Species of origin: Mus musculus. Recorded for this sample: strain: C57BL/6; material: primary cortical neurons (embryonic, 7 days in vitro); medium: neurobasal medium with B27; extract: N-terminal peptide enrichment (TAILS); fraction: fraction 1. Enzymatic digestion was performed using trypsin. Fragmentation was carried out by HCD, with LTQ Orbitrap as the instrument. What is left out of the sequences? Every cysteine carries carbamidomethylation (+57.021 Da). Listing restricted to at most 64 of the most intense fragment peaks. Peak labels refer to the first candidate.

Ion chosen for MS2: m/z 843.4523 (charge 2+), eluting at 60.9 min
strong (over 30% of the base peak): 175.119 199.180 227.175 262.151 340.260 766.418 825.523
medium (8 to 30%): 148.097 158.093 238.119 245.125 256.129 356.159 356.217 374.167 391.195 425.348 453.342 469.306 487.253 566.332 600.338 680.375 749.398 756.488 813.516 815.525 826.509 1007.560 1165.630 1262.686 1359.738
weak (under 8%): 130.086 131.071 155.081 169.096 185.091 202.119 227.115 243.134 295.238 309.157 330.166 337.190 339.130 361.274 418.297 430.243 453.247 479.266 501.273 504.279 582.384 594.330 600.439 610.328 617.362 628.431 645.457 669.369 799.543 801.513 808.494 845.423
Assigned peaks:
  175.119 y1+ +R
  430.243 y4+ +PTG
  501.273 y5+ +A
  669.369 y7+ +PA
  766.418 y8+ +P
  1007.560 y11+ +GAL
  504.279 y11++
  1165.630 y13+ +GT
  1262.686 y14+ +P
  1359.738 y15+ +P
  680.375 y15++
  169.096 b2+ +AP
  256.129 b3+ +S
  158.093 y1-NH3+
  749.398 y8-NH3+
  238.119 b3-H2O+
  309.157 b4-H2O+
Interpretation: APSAPPGTGALPPAAPTGR (99%)
Modifications: none
Theoretical neutral mass: 1684.8897 Da
Error: +0.2 ppm
Share of listed intensity explained: 26%
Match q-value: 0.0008
Organism: Mus musculus
Neutral mass: 1684.890 Da